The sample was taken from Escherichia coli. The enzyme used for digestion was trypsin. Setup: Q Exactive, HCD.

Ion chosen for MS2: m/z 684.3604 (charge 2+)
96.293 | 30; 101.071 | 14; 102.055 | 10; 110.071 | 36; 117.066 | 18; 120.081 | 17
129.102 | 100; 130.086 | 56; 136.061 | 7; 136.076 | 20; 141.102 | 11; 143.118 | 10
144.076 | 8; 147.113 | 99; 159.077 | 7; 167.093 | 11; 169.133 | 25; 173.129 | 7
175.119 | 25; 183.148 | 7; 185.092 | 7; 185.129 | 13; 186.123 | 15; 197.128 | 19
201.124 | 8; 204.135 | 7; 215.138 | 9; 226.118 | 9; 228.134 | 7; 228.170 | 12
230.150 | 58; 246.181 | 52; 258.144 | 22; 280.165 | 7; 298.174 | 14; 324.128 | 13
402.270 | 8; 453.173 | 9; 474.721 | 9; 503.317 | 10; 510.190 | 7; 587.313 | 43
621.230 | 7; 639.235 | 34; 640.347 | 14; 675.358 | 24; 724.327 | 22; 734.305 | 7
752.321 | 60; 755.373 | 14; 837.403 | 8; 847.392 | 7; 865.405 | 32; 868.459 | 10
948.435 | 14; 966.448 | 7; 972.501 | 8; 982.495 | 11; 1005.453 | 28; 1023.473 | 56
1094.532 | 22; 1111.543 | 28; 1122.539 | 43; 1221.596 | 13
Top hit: EH(cam)EGEIITGVVK
Match confidence: 55%
Runners-up: (cam)-EHEGEIITGVVK (15%)
Same sequence; the site is what is uncertain.
Neutral mass: 1366.706 Da
Peak labels (first sequence): 129.102 y1-H2O | 147.113 y1 | 752.321 b6 | 130.086 y1-NH3 | 1023.473 b9 | 246.181 y2 | 1122.539 b10 | 110.071 immonium H | 639.235 b5 | 865.405 b7 | 1005.453 b9-H2O | 675.358 p-H2O^2 | 258.144 int TGV | 724.327 a6 | 197.128 int IT-H2O | 948.435 b8-H2O | 1221.596 b11 | 324.128 b2 | 228.170 y2-H2O | 102.055 a1 | 503.317 y5 | 453.173 b3 | 474.721 b8-H2O^2 | 215.138 int IT | 402.270 y4 | 837.403 a7 | 966.448 b8 | 734.305 b6-H2O | 159.077 int TG | 510.190 b4 | 847.392 b7-H2O | 621.230 b5-H2O